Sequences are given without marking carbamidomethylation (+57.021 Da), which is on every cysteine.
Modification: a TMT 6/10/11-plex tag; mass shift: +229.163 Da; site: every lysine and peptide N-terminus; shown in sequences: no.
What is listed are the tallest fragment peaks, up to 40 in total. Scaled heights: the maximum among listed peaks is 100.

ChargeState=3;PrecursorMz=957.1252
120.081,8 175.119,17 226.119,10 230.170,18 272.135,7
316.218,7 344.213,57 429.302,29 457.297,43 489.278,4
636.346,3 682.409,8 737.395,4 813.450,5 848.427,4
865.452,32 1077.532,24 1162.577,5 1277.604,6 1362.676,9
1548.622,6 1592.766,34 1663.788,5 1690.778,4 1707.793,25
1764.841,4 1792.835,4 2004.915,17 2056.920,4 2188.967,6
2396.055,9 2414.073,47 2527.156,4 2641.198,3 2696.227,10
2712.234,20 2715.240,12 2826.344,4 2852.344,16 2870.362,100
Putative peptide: NIPQMSFDDTEREPDQTFSLNR (confidence 0.99)
Mods: only the fixed ones
Formula: C119[13C]4H190N33[15N]O43S
Precursor mass error: -0.5 ppm
Explained intensity: 64%
Protein: PITH domain-containing protein 1 (PITHD1, Q9GZP4)
Position in protein: 110-131
Measured neutral mass: 2868.354 Da
Order taken from the database: P3-Q4, S6-D8, T10-E11, P14-D15, S19-N21
Assignments: y1 at 175.119, y4 at 489.278, y5 at 636.346, y6 at 737.395, y7 at 865.452, y9 at 1077.532, y11 at 1362.676, y13 at 1592.766, y14 at 1707.793, y17 at 2056.920, b1 at 344.213, b2 at 457.297, b4 at 682.409, b5 at 813.450, b8 at 1162.577, b9 at 1277.604, b12 at 1663.788, b13 at 1792.835, b15 at 2004.915, y2-17 at 272.135, y7-17 at 848.427, y14-17 at 1690.778, y20-17 at 2396.055, a1 at 316.218, a2 at 429.302, a13 at 1764.841, internal PQ at 226.119, Imm-F at 120.081, whole tag at 230.170

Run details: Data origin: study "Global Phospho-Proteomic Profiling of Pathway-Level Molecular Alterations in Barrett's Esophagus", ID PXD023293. Sample from Homo sapiens. The sample: material: esophageal biopsy; multiplexed: Barrett's esophagus, paired adjacent normal and non-Barrett's control biopsies. Cleavage enzyme: trypsin. Analysis was carried out on Q Exactive HF-X. Note that fragments of known charge are reported as if singly charged.